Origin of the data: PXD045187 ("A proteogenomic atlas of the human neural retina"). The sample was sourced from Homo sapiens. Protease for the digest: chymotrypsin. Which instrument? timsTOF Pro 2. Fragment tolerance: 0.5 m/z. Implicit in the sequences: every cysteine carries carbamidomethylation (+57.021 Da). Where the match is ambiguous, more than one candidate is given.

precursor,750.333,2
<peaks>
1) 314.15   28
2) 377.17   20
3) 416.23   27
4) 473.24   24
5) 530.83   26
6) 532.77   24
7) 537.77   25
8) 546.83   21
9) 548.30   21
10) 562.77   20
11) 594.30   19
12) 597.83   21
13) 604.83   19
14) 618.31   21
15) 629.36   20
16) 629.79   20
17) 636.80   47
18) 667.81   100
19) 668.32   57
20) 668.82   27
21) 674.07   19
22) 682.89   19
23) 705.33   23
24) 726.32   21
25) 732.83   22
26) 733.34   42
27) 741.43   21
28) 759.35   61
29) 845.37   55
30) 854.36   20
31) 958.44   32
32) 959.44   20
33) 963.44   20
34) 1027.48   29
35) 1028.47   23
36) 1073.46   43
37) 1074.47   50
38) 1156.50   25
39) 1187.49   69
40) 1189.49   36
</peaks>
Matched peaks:
1027.48 → y8
1156.50 → y9
629.36 → y10++
473.24 → b4
845.37 → b7
958.44 → b8
1073.46 → b9
1187.49 → b10
594.30 → b10++
667.81 → b11++
741.43 → precursor-H2O++
959.44 → b8 isotope
1028.47 → y8 isotope
Plausible peptides:
1. [+42.0106]-AETEERSLDNFF	near certain
Calculated monoisotopic mass: 1498.6576 Da
Intensity explained: 39%
Bond coverage: 8 of 11
Protein match: Protein CDV3 homolog (CDV3, Q9UKY7)
Observed mass: 1498.651 Da
Order not shown by the fragments: A1-E2, E5-S7